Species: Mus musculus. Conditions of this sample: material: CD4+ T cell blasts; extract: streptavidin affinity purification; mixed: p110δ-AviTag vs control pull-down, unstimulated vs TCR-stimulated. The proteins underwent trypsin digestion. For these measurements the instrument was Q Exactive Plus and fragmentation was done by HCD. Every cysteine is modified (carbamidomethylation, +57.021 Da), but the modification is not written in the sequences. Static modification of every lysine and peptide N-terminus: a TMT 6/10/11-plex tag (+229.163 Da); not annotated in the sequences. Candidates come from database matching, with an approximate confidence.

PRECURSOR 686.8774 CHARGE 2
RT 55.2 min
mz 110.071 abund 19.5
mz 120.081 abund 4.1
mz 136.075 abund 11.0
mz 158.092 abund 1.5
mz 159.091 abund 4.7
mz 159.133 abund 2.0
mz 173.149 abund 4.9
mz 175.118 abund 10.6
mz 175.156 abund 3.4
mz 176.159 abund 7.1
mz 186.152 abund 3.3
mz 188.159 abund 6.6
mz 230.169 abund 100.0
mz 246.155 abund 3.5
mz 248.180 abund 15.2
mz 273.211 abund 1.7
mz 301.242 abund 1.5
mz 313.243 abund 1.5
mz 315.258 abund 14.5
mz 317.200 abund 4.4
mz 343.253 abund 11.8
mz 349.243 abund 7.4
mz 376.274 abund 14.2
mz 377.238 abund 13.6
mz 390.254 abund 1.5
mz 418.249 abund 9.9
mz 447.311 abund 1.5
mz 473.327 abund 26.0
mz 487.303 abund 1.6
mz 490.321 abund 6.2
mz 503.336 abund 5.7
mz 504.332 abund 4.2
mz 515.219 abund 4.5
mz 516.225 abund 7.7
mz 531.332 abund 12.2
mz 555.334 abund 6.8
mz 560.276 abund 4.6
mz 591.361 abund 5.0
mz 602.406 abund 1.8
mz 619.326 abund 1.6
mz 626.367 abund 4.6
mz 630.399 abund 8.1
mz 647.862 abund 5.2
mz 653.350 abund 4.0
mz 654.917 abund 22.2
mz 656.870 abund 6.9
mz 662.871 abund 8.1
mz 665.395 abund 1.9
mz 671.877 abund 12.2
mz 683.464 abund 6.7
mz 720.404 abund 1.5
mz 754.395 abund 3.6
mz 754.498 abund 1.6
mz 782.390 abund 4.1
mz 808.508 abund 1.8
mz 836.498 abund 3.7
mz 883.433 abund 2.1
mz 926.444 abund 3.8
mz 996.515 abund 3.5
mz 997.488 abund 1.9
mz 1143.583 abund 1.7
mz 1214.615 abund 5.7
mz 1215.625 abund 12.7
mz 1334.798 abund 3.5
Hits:
  FIM[Dioxidation]ESGAK: 90%
Mods: dioxidation on M3
Molecular formula: C55[13C]8H103N11[15N]2O18S
Precursor error: -5.2 ppm
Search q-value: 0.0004
Organism: Mus musculus
Precursor neutral mass: 1371.740 Da
What each peak is:
230.169 → whole tag
376.274 → y1
377.238 → b1
349.243 → a1
490.321 → b2
591.361 → y4
504.332 → y3
120.081 → immonium F
782.390 → b4
653.350 → b3
926.444 → b6
754.395 → a4
996.515 → y7
883.433 → y6
997.488 → b7
487.303 → y3-NH3
720.404 → y5
447.311 → y2